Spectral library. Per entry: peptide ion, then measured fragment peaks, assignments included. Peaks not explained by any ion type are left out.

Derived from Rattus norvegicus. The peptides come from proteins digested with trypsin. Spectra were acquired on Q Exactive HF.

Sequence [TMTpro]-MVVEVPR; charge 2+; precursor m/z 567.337
158.093[225] = y1-NH3 | 175.119[726] = y1 | 255.146[1000] = y2-NH3 | 272.172[793] = y2 | 305.215[745] = intact tag | 371.240[872] = y3
436.255[445] = b1 | 535.324[564] = b2 | 634.393[616] = b3 | 763.435[653] = b4
Match confidence: very strong, 99%

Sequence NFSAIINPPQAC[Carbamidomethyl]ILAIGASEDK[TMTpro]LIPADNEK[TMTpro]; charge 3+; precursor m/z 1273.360
234.124[105] = a2 | 262.119[206] = b2 | 323.172[59] = int PPQ | 331.140[145] = b3-H2O | 349.151[46] = b3 | 394.209[60] = int PPQA
402.178[319] = b4-H2O | 420.188[176] = b4 | 451.320[89] = y1 | 505.278[63] = a5 | 516.245[54] = b5-NH3 | 533.272[194] = b5
554.240[59] = int PPQAC[Carbamidomethyl] | 646.357[63] = b6 | 667.324[93] = int PPQAC[Carbamidomethyl]I | 694.406[162] = y3 | 809.433[61] = y4 | 977.523[1000] = y6
1090.607[111] = y7 | 1203.693[49] = y8 | 1635.995[129] = y9 | 1967.096[58] = y12 | 2095.156[239] = y14 | 2208.240[91] = y15
2279.277[112] = y16 | 2392.361[84] = y17 | 2736.516[50] = y20 | 2961.624[137] = y22 | 3040.662[101] = y23-H2O
Match confidence: very strong, 99%

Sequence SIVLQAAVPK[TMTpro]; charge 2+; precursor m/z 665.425
173.128[90] = a2 | 185.165[33] = int IV-CO | 200.103[33] = int QA | 201.123[161] = b2 | 213.160[39] = int IV | 242.150[66] = int LQ
271.140[30] = int QAA | 282.181[26] = b3-H2O | 300.192[169] = b3 | 305.215[54] = intact tag | 313.187[41] = int LQA | 341.218[43] = int VLQ
384.224[25] = int LQAA | 395.265[23] = y5^2+ | 413.274[34] = b4 | 451.320[228] = y1 | 548.373[1000] = y2 | 594.361[28] = b6-H2O
612.372[24] = b6 | 647.441[123] = y3 | 718.479[75] = y4 | 789.515[75] = y5
Match confidence: very strong, 99%

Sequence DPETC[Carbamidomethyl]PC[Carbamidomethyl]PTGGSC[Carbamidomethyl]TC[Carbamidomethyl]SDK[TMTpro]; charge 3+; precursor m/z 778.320
171.113[70] = int PT-CO | 185.092[129] = a2 | 199.108[79] = int PT | 213.087[154] = b2 | 227.103[80] = int PE | 230.096[116] = int C[Carbamidomethyl]P-CO
258.091[267] = int C[Carbamidomethyl]P | 262.086[139] = int TC[Carbamidomethyl] | 305.215[107] = intact tag | 324.119[72] = b3-H2O | 342.130[225] = b3 | 418.120[124] = int C[Carbamidomethyl]PC[Carbamidomethyl]
425.167[205] = b4-H2O | 443.177[192] = b4 | 451.320[649] = y1 | 566.347[579] = y2 | 585.198[175] = b5-H2O | 603.208[274] = b5
635.369[81] = y3-H2O | 653.379[1000] = y3 | 813.409[633] = y4 | 860.291[343] = b7 | 914.457[332] = y5 | 1040.381[80] = b9-H2O
1058.391[79] = b9 | 1074.487[89] = y6 | 1473.665[201] = y11
Match confidence: very strong, 99%

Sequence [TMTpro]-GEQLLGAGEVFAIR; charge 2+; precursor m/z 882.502
120.081[43] = immonium F | 175.119[69] = y1 | 305.215[26] = intact tag | 491.279[32] = b2 | 605.378[49] = y5 | 619.338[57] = b3
704.427[22] = a4 | 732.422[74] = b4 | 791.443[29] = y7 | 845.506[62] = b5 | 873.499[21] = precursor-H2O^2+ | 902.530[25] = b6
919.500[101] = y9 | 973.565[26] = b7 | 1030.586[22] = b8 | 1032.585[74] = y10 | 1145.670[49] = y11 | 1159.629[41] = b9
1258.700[21] = b10 | 1273.729[59] = y12 | 1402.772[24] = y13 | 1764.000[1000] = precursor
Match confidence: very strong, 99%